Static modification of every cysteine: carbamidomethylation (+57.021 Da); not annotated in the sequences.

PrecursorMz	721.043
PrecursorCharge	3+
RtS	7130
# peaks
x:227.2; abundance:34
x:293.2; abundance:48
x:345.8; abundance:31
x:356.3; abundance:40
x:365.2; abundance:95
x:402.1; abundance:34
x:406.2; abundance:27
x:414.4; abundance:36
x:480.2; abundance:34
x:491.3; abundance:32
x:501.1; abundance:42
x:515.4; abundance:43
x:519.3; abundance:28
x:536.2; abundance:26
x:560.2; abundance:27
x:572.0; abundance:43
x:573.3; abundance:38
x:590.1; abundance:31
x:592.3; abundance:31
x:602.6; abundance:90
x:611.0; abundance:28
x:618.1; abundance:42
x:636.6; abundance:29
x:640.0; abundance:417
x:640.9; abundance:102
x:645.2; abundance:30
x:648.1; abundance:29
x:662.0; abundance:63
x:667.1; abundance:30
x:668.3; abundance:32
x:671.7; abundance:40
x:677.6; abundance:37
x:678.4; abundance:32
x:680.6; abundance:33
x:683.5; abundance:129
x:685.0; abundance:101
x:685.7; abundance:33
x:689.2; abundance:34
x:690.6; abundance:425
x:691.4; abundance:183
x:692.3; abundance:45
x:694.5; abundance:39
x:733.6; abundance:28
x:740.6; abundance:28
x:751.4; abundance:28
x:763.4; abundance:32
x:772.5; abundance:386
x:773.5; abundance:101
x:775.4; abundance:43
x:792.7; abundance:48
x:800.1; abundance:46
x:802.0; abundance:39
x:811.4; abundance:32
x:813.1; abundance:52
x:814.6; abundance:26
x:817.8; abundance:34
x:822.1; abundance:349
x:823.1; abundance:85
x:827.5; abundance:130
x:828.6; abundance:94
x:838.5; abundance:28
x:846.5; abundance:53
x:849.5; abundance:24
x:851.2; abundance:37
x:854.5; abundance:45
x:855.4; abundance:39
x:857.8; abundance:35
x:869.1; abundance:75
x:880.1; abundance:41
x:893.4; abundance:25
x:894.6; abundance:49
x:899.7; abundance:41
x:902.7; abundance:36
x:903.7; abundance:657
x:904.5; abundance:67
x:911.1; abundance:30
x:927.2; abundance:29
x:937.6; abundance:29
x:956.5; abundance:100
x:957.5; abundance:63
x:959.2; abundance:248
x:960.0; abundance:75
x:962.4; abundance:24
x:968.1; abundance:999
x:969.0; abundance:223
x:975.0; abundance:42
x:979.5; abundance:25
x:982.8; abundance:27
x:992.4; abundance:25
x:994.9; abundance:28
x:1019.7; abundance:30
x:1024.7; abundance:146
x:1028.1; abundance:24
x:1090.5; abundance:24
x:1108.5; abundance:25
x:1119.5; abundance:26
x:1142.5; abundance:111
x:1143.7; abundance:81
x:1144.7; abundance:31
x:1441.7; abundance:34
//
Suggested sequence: LLEYVYTHWEHPLDALR[Label:13C(6)] (99%)
Theoretical neutral mass: 2160.1100 Da | Backbone bonds with an ion: 10 of 16 | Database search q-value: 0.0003 | Source protein: tRNA (32-2'-O)-methyltransferase regulator THADA (THADA, Q6YHU6) | Position in protein: 392-408 | Stretches of unproven order: Y6-H8, H11-L13, A15-R17
Fragment annotation:
227.2 b2
356.3 b3
365.2 y3
480.2 y4
519.3 b4
572.0 y9^2
683.5 y16^3
690.6 y6 or y11^2
772.5 y12^2
822.1 y13^2
827.5 y7
903.7 y14^2
956.5 y8
957.5 y8 iso1
959.2 y15-H2O^2
968.1 y15^2
1024.7 y16^2
1142.5 y9
1143.7 y9 iso1

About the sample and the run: The specimen is from Homo sapiens. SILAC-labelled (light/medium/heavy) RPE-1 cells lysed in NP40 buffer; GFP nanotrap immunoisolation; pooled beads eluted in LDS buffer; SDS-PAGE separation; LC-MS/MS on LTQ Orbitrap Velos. The sample: strain: RPE-1; material: cell lysate; extract: GFP nanotrap immunoprecipitation; silac channels: GFP (light), GFP-SNX3 (medium), GFP-SNX12 (heavy). Protease for the digest: trypsin. Instrument and fragmentation method: LTQ Orbitrap Velos, CID. Fragment tolerance: 0.5 m/z.